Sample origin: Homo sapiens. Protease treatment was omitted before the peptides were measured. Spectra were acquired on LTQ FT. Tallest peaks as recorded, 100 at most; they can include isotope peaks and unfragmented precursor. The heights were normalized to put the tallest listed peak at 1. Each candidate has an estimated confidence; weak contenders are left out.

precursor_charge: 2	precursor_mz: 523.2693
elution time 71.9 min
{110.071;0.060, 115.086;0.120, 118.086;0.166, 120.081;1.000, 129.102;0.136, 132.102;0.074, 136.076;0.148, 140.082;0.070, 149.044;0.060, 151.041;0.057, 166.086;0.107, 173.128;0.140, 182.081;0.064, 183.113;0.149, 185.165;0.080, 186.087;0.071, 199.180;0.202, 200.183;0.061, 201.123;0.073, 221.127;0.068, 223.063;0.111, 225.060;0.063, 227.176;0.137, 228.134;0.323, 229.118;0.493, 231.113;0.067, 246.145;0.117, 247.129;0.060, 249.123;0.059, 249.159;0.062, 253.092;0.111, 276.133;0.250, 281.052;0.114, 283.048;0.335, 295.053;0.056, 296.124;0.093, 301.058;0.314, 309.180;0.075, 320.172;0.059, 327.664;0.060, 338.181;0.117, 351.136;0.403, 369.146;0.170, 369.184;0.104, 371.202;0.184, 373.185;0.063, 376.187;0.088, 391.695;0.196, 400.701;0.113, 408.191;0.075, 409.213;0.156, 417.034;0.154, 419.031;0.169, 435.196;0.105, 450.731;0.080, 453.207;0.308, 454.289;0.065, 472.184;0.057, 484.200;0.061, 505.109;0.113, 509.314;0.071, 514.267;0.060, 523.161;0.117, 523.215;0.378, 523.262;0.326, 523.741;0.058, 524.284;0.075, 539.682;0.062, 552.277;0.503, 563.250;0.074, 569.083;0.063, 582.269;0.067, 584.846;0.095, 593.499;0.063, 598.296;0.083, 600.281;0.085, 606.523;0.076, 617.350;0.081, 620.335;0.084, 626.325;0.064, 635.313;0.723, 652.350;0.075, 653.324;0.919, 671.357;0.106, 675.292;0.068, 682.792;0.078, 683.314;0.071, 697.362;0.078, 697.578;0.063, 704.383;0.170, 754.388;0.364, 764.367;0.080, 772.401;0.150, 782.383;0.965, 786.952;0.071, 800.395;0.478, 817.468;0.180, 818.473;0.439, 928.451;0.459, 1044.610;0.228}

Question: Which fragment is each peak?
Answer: 118.086 (y1+); 246.145 (y2+); 201.123 (b2+); 338.181 (b3+); 453.207 (b4+); 552.277 (b5+); 653.324 (b6+); 800.395 (b7+); 400.701 (b7++); 928.451 (b8+); 228.134 (y2-H2O+); 229.118 (y2-NH3+); 376.187 (y3-NH3+); 183.113 (b2-H2O+); 320.172 (b3-H2O+); 435.196 (b4-H2O+); 635.313 (b6-H2O+); 782.383 (b7-H2O+); 391.695 (b7-H2O++); 173.128 (a2+); 524.284 (a5+); 772.401 (a7+); 514.267 (parent-H2O++); 221.127 (internal TF-CO); 231.113 (internal TF-H2O); 249.123 (internal TF); 253.092 (internal HD); 276.133 (internal FQ); 110.071 (immonium H); 120.081 (immonium F)

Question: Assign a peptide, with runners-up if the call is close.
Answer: SIHDVTFQV - 99%